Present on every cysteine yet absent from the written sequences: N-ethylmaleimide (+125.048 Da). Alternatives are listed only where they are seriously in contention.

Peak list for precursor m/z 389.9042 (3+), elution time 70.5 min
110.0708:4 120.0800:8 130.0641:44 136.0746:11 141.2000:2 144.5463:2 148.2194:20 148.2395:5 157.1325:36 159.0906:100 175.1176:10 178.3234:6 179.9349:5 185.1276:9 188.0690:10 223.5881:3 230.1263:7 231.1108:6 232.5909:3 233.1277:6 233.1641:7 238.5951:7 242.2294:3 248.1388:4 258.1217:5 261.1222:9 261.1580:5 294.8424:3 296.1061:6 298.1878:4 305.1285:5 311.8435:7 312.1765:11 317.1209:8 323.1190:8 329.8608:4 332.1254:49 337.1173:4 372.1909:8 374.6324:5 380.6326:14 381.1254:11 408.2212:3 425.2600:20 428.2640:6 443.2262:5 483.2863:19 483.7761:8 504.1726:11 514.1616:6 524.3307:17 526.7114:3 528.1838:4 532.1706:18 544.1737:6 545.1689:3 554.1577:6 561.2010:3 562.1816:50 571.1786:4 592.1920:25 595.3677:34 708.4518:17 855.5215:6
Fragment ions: 110.0708 imm H | 120.0800 imm F | 157.1325 a2 | 175.1176 y1 | 185.1276 b2 | 298.1878 y5²⁺ | 312.1765 y2 | 425.2600 y3 | 428.2640 y7²⁺ | 443.2262 b4-NH3 | 483.7761 y8-NH3²⁺ | 524.3307 y4 | 595.3677 y5 | 708.4518 y6 | 855.5215 y7
Top hit: ALQFLAVLHR
Chance of being right: 99%
Error: -1.4 ppm | Matched intensity: 25% | Bonds covered: 8 of 9 | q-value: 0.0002 | Precursor neutral mass: 1166.691 Da

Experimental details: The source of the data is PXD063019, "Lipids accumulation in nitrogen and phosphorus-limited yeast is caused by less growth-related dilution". The study's record names Yarrowia lipolytica and Rhodotorula toruloides. Experimental condition: strain: IFO0880; material: cells; method: label-free data-dependent acquisition, Orbitrap Fusion Lumos. The digest was prepared with trypsin. MS2 fragmentation method: HCD.